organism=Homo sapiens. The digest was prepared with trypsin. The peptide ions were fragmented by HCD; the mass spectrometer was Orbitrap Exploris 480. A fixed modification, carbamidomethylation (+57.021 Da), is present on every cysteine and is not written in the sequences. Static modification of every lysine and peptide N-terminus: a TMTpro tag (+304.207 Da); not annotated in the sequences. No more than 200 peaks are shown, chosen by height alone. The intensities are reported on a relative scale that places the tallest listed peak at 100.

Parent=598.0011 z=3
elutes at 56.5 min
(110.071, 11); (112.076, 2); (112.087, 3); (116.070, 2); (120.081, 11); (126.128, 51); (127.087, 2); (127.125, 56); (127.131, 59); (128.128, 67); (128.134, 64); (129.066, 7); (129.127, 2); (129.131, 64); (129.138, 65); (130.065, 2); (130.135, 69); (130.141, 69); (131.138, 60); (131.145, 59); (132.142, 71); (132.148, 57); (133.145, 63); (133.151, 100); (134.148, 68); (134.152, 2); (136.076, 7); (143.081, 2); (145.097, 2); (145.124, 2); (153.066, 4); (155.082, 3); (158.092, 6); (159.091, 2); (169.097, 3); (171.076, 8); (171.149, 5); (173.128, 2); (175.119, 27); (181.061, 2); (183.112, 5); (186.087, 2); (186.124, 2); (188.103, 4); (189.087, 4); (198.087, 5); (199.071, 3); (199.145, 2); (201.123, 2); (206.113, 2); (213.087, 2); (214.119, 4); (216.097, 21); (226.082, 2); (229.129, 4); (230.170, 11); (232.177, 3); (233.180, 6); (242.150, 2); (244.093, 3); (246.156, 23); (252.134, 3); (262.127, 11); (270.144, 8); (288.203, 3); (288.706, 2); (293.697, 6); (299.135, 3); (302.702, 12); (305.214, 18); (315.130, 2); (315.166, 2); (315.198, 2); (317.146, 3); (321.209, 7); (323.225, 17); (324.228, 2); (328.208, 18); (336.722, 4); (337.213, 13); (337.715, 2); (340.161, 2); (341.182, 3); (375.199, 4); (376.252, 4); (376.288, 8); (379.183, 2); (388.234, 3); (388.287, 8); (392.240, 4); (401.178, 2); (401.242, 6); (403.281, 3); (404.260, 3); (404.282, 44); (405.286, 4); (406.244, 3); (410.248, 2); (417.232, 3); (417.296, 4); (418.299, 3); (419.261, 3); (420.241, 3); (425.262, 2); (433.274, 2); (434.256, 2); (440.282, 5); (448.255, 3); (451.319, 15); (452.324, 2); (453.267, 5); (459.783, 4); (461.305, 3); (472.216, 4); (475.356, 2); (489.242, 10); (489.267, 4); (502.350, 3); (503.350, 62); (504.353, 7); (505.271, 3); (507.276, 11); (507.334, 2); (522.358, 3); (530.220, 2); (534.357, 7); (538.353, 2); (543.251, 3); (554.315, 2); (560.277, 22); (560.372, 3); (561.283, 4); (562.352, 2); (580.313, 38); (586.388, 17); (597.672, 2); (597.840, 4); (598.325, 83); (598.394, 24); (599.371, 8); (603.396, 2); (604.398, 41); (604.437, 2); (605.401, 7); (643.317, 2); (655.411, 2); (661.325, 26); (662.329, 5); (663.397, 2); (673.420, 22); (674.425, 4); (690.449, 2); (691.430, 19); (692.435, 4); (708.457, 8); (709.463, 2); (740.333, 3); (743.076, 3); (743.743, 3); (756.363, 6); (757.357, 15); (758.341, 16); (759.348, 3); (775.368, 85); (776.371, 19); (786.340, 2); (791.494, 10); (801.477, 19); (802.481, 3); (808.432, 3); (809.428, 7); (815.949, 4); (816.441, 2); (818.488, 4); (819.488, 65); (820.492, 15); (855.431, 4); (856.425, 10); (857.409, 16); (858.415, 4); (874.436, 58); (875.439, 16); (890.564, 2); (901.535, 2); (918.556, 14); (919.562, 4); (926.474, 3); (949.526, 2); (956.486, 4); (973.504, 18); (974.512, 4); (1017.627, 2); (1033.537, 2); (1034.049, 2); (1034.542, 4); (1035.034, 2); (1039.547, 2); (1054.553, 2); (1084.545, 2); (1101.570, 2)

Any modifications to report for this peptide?
Nope.

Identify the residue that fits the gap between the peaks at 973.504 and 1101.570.
They sit 128.066 apart, and that matches glutamine (Q) (residue mass 128.059).

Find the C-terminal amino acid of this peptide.
Arginine (R)

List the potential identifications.
1) VVTSQVVNTANEAR, probability 99%

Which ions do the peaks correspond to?
175.119 = y1; 246.156 = y2; 375.199 = y3; 188.103 = y3++; 489.242 = y4; 560.277 = y5; 661.325 = y6; 775.368 = y7; 874.436 = y8; 973.504 = y9; 1101.570 = y10; 404.282 = b1; 503.350 = b2; 604.398 = b3; 691.430 = b4; 819.488 = b5; 918.556 = b6; 1017.627 = b7; 158.092 = y1-NH3; 229.129 = y2-NH3; 472.216 = y4-NH3; 543.251 = y5-NH3; 643.317 = y6-H2O; 757.357 = y7-H2O; 758.341 = y7-NH3; 379.183 = y7-H2O++; 856.425 = y8-H2O; 857.409 = y8-NH3; 956.486 = y9-NH3; 1084.545 = y10-NH3; 586.388 = b3-H2O; 673.420 = b4-H2O; 801.477 = b5-H2O; 901.535 = b6-NH3; 376.288 = a1; 475.356 = a2; 791.494 = a5; 890.564 = a6; 171.076 = internal-TS-H2O; 171.149 = internal-VV-CO; 173.128 = internal-VT-CO; 183.112 = internal-VT-H2O; 186.087 = internal-AN; 186.124 = internal-VN-CO; 189.087 = internal-TS; 198.087 = internal-SQ-H2O; 199.145 = internal-VV; 201.123 = internal-VT; 214.119 = internal-VN; 216.097 = internal-SQ; 226.082 = internal-NE-H2O; 244.093 = internal-NE; 299.135 = internal-TSQ-H2O; 315.130 = internal-ANE; 315.166 = internal-SQV; 317.146 = internal-TSQ; 401.178 = internal-NTAN; 112.087 = imm R-NH3; 305.214 = cleaved tag; 126.128 = reporter ion; 127.125 = reporter ion; 127.131 = reporter ion; 128.128 = reporter ion; 128.134 = reporter ion; 129.127 = reporter ion; 129.131 = reporter ion; 129.138 = reporter ion; 130.135 = reporter ion; 130.141 = reporter ion; 131.138 = reporter ion; 131.145 = reporter ion; 132.142 = reporter ion; 132.148 = reporter ion; 133.145 = reporter ion; 133.151 = reporter ion; 134.148 = reporter ion; 134.152 = reporter ion; 405.286 = b1 13C; 504.353 = b2 13C; 561.283 = y5 13C; 605.401 = b3 13C; 662.329 = y6 13C; 674.425 = b4-H2O 13C; 692.435 = b4 13C; 759.348 = y7-NH3 13C; 776.371 = y7 13C; 802.481 = b5-H2O 13C; 820.492 = b5 13C; 858.415 = y8-NH3 13C; 875.439 = y8 13C; 919.562 = b6 13C; 974.512 = y9 13C

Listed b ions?
b1, b2, b3, b4, b5, b6 and b7.

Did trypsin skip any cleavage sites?
Missed cleavages: none.

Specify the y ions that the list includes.
y1, y2, y3, y4, y5, y6, y7, y8, y9 and y10.

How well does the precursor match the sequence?
Error in ppm: +0.2 (calculated m/z 598.0010).